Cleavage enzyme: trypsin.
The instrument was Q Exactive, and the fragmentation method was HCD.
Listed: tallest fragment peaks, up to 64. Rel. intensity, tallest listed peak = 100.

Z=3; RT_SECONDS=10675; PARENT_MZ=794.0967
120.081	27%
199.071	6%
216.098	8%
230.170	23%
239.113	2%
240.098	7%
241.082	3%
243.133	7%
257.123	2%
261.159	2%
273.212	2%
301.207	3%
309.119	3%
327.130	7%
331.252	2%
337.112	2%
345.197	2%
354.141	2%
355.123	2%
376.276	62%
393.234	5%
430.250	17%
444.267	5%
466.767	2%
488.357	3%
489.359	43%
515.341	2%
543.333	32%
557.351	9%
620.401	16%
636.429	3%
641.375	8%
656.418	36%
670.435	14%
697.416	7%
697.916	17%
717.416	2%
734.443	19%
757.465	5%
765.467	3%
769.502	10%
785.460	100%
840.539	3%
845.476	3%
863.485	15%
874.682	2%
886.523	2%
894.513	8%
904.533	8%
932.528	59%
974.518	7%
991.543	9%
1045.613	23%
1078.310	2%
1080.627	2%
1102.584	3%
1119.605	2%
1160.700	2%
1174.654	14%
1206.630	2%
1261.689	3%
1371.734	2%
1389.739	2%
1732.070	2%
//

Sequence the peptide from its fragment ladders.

Charge 3+ and m/z 794.0967 put the neutral mass of the precursor at 2379.268 Da.

From a start of water plus a proton (19.018), the y ions read from the C-terminal end:
y1 376.276: +357.258 = K(+229.16)
y2 489.359: +113.083 = L/I
y3 620.401: +131.042 = M
y4 734.443: +114.042 = N
y5 863.485: +129.042 = E
y6 991.543: +128.058 = Q
y7 1119.605: +128.062 = Q
y8 1206.630: +87.025 = S
What is left from the last y ion to MH+: 1173.65 = an open gap

b ions, from the N-terminus, starting at a proton (1.007):
b1 301.207: +300.200 = A with the terminal +229.16
b2 430.250: +129.043 = E
b3 543.333: +113.083 = L/I
b4 656.418: +113.085 = L/I
b5 785.460: +129.042 = E
b6 932.528: +147.068 = F
b7 1045.613: +113.085 = L/I
b8 1174.654: +129.041 = E
b9 1261.689: +87.035 = S
b10 1389.739: +128.050 = Q

[TMT6plex]-AELLEFLESQQENMIK[TMT6plex] is the matched peptide, and its calculated mass is 2379.276 Da. Caveat: nothing in these steps tells L from I.

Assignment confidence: 0.99
Matched peaks: 120.081 = imm. F | 216.098 = int(SQ) | 230.170 = tag ion | 243.133 = int(EL) | 257.123 = int(QQ) | 261.159 = int(FL) | 273.212 = a1 | 301.207 = b1 | 376.276 = y1 | 430.250 = b2 | 489.359 = y2 | 515.341 = a3 | 543.333 = b3 | 620.401 = y3 | 656.418 = b4 | 717.416 = y4-NH3 | 734.443 = y4 | 757.465 = a5 | 785.460 = b5 | 845.476 = y5-H2O | 863.485 = y5 | 904.533 = a6 | 932.528 = b6 | 974.518 = y6-NH3 | 991.543 = y6 | 1045.613 = b7 | 1102.584 = y7-NH3 | 1119.605 = y7 | 1174.654 = b8 | 1206.630 = y8 | 1261.689 = b9 | 1371.734 = b10-H2O | 1389.739 = b10